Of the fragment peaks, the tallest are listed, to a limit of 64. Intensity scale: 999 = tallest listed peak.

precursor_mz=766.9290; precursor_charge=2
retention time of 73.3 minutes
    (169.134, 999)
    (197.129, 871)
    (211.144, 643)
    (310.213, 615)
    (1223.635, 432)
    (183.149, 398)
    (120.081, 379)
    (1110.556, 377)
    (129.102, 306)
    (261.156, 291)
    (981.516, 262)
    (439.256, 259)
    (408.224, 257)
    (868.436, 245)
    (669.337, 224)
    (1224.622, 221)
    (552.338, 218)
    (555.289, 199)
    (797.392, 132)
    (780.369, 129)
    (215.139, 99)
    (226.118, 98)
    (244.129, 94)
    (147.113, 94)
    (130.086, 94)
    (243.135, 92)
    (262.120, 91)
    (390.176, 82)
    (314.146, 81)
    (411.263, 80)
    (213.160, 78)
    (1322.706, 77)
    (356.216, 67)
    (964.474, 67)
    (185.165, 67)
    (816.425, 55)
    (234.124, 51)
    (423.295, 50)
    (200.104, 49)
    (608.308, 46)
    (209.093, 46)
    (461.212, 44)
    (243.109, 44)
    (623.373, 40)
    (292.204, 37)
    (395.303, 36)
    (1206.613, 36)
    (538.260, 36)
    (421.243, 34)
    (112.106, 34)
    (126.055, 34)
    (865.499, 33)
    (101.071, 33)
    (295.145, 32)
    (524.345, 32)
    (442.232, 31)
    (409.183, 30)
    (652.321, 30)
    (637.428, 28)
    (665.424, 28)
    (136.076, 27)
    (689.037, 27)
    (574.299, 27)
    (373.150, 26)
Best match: IPVLELAQNFFNK 99%
Mods: none
Bonds covered: 11 of 12
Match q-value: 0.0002
From protein: 3-hydroxyacid dehydrogenase (TPE_2051, S5ZW25)
Residues: 259-271
Precursor neutral mass: 1531.843 Da
Residues whose order the peaks leave open: I1-P2
Labelled peaks:
ion	m/z
internal PV-CO	169.13
internal PV	197.13
b2	211.14
b3	310.21
y10	1223.64
a2	183.15
immonium F	120.08
y9	1110.56
y1-H2O	129.10
y2	261.16
y8	981.52
internal PVLE	439.26
y3	408.22
y7	868.44
y5	669.34
b5	552.34
y4	555.29
y6	797.39
y6-NH3	780.37
internal LE-CO	215.14
y2-NH3	244.13
y1	147.11
y1-NH3	130.09
internal LE	243.14
internal NF	262.12
internal QNF	390.18
internal AQN	314.15
internal VL	213.16
y11	1322.71
internal LEL	356.22
internal VL-CO	185.17
internal NF-CO	234.12
b4	423.30
internal AQ	200.10
internal AQNF	461.21
internal QN	243.11
internal PVLELA	623.37
b3-H2O	292.20
a4	395.30
y10-NH3	1206.61
y4-NH3	538.26
immonium Q	101.07
internal FF	295.15
a5	524.35
internal ELAQ	442.23
a6	637.43
b6	665.42

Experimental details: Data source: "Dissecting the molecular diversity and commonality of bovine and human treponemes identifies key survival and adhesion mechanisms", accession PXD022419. Recorded for this sample: organism: Treponema pedis; material: cell pellet. The digestion used trypsin. Data acquired on Q Exactive.